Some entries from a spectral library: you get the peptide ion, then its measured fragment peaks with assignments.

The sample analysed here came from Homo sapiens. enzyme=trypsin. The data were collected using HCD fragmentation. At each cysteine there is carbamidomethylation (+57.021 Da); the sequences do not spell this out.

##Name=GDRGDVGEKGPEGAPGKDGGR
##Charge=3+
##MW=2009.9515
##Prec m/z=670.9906
155.08 18 internal GP / 171.08 7 / 175.12 28 y1 / 188.10 9 / 210.02 22 / 289.16 29 y3 / 299.13 9 / 344.18 8 / 387.71 8 / 428.18 18 /
458.20 14 / 469.27 7 / 477.23 14 b10-H2O 2+ / 486.23 8 b10 2+ / 499.94 8 / 501.21 19 b5 / 514.24 14 / 520.76 21 y11 2+ / 536.77 8 / 544.32 19 /
549.27 37 y12 2+ / 562.28 21 / 562.61 30 / 573.64 30 / 580.68 6 / 589.30 7 y6 / 599.28 7 b12 2+ / 600.27 7 b6 / 612.80 7 / 613.31 49 y13 2+ /
614.30 30 / 615.36 42 / 649.31 19 / 657.30 16 b7 / 663.30 24 b14 2+ / 664.32 16 / 664.98 27 precursor-H2O 3+ / 665.65 7 / 686.36 100 y7 / 756.38 9 /
757.39 15 y8 / 761.88 8 / 774.41 26 / 784.36 7 / 786.33 46 b8 / 790.90 18 / 791.40 19 / 792.85 17 / 803.37 17 / 804.39 7 b17 2+ /
814.42 32 y9 / 815.41 7 / 842.92 83 / 847.89 8 / 855.91 16 / 861.90 15 b18 2+ / 864.42 7 / 914.43 45 b9 / 924.45 9 / 927.95 15 /
943.47 7 / 971.45 15 b10 / 1040.51 21 y11 / 1097.53 25 y12
Confidence in the match: 99%

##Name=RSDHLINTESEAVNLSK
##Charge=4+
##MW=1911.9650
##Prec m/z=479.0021
110.07 4 H immonium / 129.10 8 y1-H2O / 130.05 5 / 133.09 46 / 135.09 13 / 147.11 5 y1 / 171.08 5 / 171.15 3 / 177.11 24 / 179.12 13 /
199.07 7 internal ES-H2O / 200.14 6 internal IN-CO / 214.12 5 internal VN / 216.10 5 internal NT / 217.08 11 internal ES / 228.14 5 internal IN / 234.15 22 y2 / 234.62 5 / 248.62 5 b4 2+ / 267.17 3 /
285.16 13 internal AVN / 291.16 4 / 293.25 3 / 305.16 26 b5 2+ / 344.40 3 / 347.23 6 y3 / 347.70 4 / 350.18 6 / 359.17 5 b3 / 361.70 7 b6 2+ /
404.73 4 / 417.26 6 / 418.72 55 b7 2+ / 435.96 6 / 444.25 3 y4-NH3 / 447.24 5 / 454.98 42 / 460.24 29 b8-H2O 2+ / 461.29 100 / 464.96 16 /
465.96 7 / 469.25 17 b8 2+ / 495.83 5 / 496.23 27 b4 / 496.84 20 / 497.23 5 / 519.77 5 / 524.77 13 b9-H2O 2+ / 533.77 20 b9 2+ / 560.34 31 y5 /
568.28 17 b10-H2O 2+ / 577.29 6 b10 2+ / 581.32 4 a5 / 603.29 7 / 609.32 31 b5 / 631.38 44 y6 / 632.81 21 b11-H2O 2+ / 633.30 7 b11-NH3 2+ / 641.80 5 / 722.40 29 b6 /
723.39 5 / 760.43 5 y7 / 836.44 7 b7 / 847.46 13 y8
Confidence in the match: 99%

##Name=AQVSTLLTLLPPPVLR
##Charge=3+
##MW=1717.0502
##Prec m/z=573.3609
126.06 2 / 166.05 2 / 169.13 1 internal PV-CO / 175.12 4 y1 / 183.08 6 b2-NH3 / 187.14 2 internal TL-CO / 195.11 1 internal PP / 197.13 3 internal PV / 199.18 1 / 200.10 13 b2 /
215.14 3 internal TL / 242.67 2 y4 2+ / 284.16 2 internal STL-H2O / 291.19 10 y5 2+ / 294.18 1 internal PPV / 299.17 3 b3 / 302.17 1 internal STL / 310.21 2 internal PVL / 313.19 1 / 328.22 1 internal TLL /
339.72 16 y6 2+ / 383.23 1 / 391.23 1 internal PPPV / 398.73 3 / 407.27 1 internal PPVL / 411.26 1 / 412.26 1 / 415.26 1 internal STLL / 424.30 1 / 425.28 1 internal TLLP /
467.30 1 y4-NH3 / 469.24 1 b5-H2O / 480.28 2 / 484.33 10 y4 / 495.29 1 / 498.29 2 / 504.32 2 internal PPPVL / 521.35 2 / 522.33 2 / 564.34 2 /
579.35 1 / 581.38 15 y5 / 582.40 4 / 583.31 1 b6-NH3 / 593.37 1 / 597.37 2 / 600.34 4 b6 / 611.38 2 / 618.40 2 / 661.41 5 y6-NH3 /
665.36 3 / 678.43 100 y6 / 683.37 2 / 695.41 2 b7-H2O / 710.45 2 y13 2+ / 713.42 2 b7 / 761.42 1 / 778.45 4 / 791.52 10 y7 / 796.46 8 b8-H2O /
814.47 3 b8 / 904.60 3 y8 / 909.55 2 b9-H2O / 1005.65 3 y9
Confidence in the match: 99%

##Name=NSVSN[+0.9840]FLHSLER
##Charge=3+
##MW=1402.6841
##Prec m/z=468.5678
110.07 34 H immonium / 115.05 7 / 120.08 100 F immonium / 129.07 10 / 129.10 9 / 130.09 6 / 136.08 27 / 141.10 5 / 156.08 7 / 157.06 12 /
159.09 5 / 159.11 15 internal SV-CO / 164.11 6 / 174.09 16 a2 / 175.12 35 y1 / 187.11 9 internal SV / 187.14 7 / 191.12 54 / 202.08 14 b2 / 215.14 16 internal LE-CO /
219.11 25 / 223.11 5 / 224.10 6 / 228.13 6 / 233.16 11 / 235.11 12 / 243.13 5 internal LE / 251.15 9 internal LH / 258.16 5 / 267.12 9 /
272.17 8 / 283.14 7 b3-H2O / 284.12 6 b3-NH3 / 304.16 5 y2 / 312.16 10 y5-H2O 2+ / 321.17 26 y5 2+ / 322.14 5 / 327.20 6 / 351.91 7 / 377.71 8 y6 2+ /
378.21 9 / 419.24 7 / 432.75 11 / 451.25 12 y7 2+ / 451.75 14 y7 2+ isotope / 486.30 8 / 490.28 16 / 504.28 36 y4 / 508.76 11 y8 2+ / 509.26 20 /
512.30 11 / 543.77 7 / 552.28 23 y9 2+ / 552.78 31 y9 2+ isotope / 582.34 8 / 604.32 25 / 614.36 7 / 625.38 5 / 641.34 30 y5 / 644.43 9 /
717.41 33 / 727.44 8 / 754.42 14 y6 / 902.49 5
Confidence in the match: 99%